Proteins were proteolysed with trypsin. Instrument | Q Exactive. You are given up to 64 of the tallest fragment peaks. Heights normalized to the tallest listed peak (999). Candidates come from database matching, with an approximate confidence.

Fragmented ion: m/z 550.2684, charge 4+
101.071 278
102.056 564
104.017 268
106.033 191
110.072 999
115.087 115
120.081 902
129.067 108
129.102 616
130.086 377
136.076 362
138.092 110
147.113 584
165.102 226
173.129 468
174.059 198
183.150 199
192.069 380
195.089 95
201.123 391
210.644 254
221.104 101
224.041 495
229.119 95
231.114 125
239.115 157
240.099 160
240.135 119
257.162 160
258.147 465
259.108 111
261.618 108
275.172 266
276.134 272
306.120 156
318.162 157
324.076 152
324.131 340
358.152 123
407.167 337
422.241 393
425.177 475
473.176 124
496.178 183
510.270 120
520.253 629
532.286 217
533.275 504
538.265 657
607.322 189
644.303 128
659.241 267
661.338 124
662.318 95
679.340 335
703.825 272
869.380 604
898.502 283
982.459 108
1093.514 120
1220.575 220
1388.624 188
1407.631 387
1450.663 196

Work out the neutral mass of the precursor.
The calculation (m/z − 1.00728) × 4 returns 2197.044 Da.

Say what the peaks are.
y1 +K 147.113
y2 +Q 275.172
y2^2 138.092
y3 +F 422.241
y5 +EQ 679.340
y9 1093.514
y11^2 +GH 644.303
y12 +Y 1450.663
b3 +GEH 324.131
b4 +T 425.177
b5 +L 538.265
b6^2 +P 318.162
b11 1220.575
b13^2 +AD 703.825
y1-18 129.102
y1-17 130.086
y2-18 257.162
y2-17 258.147
y4-18 532.286
y4-17 533.275
y5-18 661.338
y5-17 662.318
b3-18 306.120
b4-18 407.167
b5-18 520.253
b13-18 1388.624
a5 510.270
internal GH 195.089
internal DI-28 201.123
internal HT-18 221.104
internal DI 229.119
internal HT 239.115
internal QF 276.134
internal YGH 358.152
internal YGHD 473.176
immonium Q 101.071
immonium E 102.056
immonium H 110.072
immonium F 120.081
immonium Y 136.076

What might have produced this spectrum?
GEHTLPIYGHDADIEQFQK
Confidence: 0.99

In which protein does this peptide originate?
Probable metallo-hydrolase YhfI (yhfI, O07607), residues 84 to 102.

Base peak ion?
Ion: immonium H. m/z: 110.072. Corresponds to the immonium ion of histidine.

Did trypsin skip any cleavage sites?
Zero.

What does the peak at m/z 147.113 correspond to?
mz=147.113; ion=y1; description=the last residue (K), charge 1+